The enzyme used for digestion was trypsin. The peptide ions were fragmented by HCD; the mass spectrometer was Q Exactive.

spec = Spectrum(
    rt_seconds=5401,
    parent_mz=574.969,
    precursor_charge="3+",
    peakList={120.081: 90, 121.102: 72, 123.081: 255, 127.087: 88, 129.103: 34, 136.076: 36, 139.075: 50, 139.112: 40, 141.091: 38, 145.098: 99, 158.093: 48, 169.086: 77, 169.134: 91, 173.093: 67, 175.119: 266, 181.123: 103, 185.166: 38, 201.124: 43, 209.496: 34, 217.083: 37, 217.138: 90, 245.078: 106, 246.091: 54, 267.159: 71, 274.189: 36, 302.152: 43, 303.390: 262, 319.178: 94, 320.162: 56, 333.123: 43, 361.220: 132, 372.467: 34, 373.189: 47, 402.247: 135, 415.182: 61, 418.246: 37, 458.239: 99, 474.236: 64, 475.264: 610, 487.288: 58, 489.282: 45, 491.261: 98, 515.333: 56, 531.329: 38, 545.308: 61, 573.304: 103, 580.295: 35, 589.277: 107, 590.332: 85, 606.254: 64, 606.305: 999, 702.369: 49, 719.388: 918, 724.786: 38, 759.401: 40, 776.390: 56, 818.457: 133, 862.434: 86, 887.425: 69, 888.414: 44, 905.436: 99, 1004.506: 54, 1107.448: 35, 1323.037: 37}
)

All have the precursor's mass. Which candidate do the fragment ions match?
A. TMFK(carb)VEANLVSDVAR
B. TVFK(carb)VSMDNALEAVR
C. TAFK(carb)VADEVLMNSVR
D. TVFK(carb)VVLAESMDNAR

It is C, TAFK(carb)VADEVLMNSVR. b and y ion matches: 1 for A, 3 for B, 15 for C and 2 for D.

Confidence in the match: good
Assigned peaks: {"175.119": "y1", "274.189": "y2", "361.220": "y3", "475.264": "y4", "606.305": "y5", "719.388": "y6", "818.457": "y7", "702.369": "y12^2", "173.093": "b2", "320.162": "b3", "491.261": "b4", "590.332": "b5", "776.390": "b7", "905.436": "b8", "1004.506": "b9", "158.093": "y1-NH3", "458.239": "y4-NH3", "589.277": "y5-NH3", "302.152": "b3-H2O", "474.236": "b4-NH3", "573.304": "b5-NH3", "887.425": "b8-H2O", "888.414": "b8-NH3", "145.098": "a2", "217.083": "internal-DE-CO", "245.078": "internal-DE", "246.091": "internal-MN", "319.178": "internal-FK(carb)", "333.123": "internal-MNS", "415.182": "internal-VADE", "418.246": "internal-FK(carb)V", "489.282": "internal-AFK(carb)V", "120.081": "immonium F"}